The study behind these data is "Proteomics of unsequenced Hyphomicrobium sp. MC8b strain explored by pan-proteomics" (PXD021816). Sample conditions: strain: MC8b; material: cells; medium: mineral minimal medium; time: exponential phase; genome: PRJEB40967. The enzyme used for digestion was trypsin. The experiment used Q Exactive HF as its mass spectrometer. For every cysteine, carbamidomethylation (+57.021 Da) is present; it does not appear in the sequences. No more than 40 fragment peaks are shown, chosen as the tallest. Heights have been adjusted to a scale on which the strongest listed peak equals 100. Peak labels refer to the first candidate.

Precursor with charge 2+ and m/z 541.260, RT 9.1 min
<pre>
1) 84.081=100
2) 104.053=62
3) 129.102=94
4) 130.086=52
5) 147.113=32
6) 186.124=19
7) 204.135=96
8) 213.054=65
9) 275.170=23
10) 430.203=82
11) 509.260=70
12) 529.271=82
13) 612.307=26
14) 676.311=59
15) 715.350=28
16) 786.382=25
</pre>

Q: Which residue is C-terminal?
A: K, that is, lysine.

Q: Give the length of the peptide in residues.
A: 10 residues long.

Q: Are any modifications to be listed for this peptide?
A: Reportable modification: yes; oxidation on M6.

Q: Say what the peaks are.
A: 84.081 is imm K-NH3, 104.053 is imm M, 129.102 is y1-H2O, 130.086 is y1-NH3, 147.113 is y1, 186.124 is y2-H2O, 204.135 is y2, 275.170 is y3, 430.203 is b4, 509.260 is parent-CH4SO²⁺, 529.271 is b5, 612.307 is b6-CH4SO, 676.311 is b6

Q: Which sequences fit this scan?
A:
* RGTDVM(ox)MAGK, strong
* RGTDVMM(ox)AGK, very weak
The fragments leave the site open.

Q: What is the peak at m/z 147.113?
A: Peak m/z 147.113 -> y1: the last residue (K), charge 1+.

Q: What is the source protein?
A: Adenosylhomocysteinase (ahcY, A0A1I7MV39, Hyphomicrobium facile), residues 244 to 253; the same sequence is also encoded elsewhere (other genes: 1).

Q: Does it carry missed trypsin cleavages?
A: No cut occurred after R1, so the count is 1.

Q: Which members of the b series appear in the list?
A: b4, b5 and b6.